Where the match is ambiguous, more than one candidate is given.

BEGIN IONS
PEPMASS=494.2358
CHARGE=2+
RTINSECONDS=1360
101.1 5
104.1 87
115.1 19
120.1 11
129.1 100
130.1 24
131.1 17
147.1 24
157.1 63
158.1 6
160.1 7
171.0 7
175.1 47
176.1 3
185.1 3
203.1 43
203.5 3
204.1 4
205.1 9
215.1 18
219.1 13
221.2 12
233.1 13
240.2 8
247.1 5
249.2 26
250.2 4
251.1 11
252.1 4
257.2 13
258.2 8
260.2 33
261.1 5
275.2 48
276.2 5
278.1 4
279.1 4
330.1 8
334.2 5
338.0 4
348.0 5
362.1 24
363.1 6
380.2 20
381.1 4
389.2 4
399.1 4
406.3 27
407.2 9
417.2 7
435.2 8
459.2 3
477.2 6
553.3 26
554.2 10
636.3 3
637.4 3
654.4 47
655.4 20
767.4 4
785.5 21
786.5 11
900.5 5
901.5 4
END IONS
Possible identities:
* SDMTFMKK | very strong, 99%
Mods: none; Calculated mass: 986.4565 Da; Bond coverage: 7 of 7; Source protein: FAS1 domain-containing protein (CHLRE_09g394200v5, A0A2K3DDA0); Taxon: Chlamydomonas reinhardtii
What each peak is: {"y1 +K": 147.1, "y2 +K": 275.2, "y3 +M": 406.3, "y4 +F": 553.3, "y5 +T": 654.4, "y6 +M": 785.5, "y7 +D": 900.5, "b2 +SD": 203.1, "b3 +M": 334.2, "b4 +T": 435.2, "y1-18": 129.1, "y2-18": 257.2, "y3-17": 389.2, "y5-18": 636.3, "y6-18": 767.4, "b2-18": 185.1, "b4-18": 417.2, "a2": 175.1, "immonium M": 104.1, "immonium F": 120.1, "y3 isotope": 407.2, "y4 isotope": 554.2, "y5 isotope": 655.4, "y6 isotope": 786.5}

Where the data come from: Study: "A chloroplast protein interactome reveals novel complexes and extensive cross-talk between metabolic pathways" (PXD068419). The sample was obtained from Chlamydomonas reinhardtii. Sample conditions: material: cells; genotype: expressing Venus-3xFLAG-tagged chloroplast protein; treatment: anti-FLAG affinity purification; medium: TP medium, air bubbling, 150 umol photons m-2 s-1 light; extract: FLAG pull-down eluate, in-gel tryptic digest. The protease used was trypsin. Run on Orbitrap Fusion Lumos. Fragment masses are of low resolution, good to about 0.5 m/z.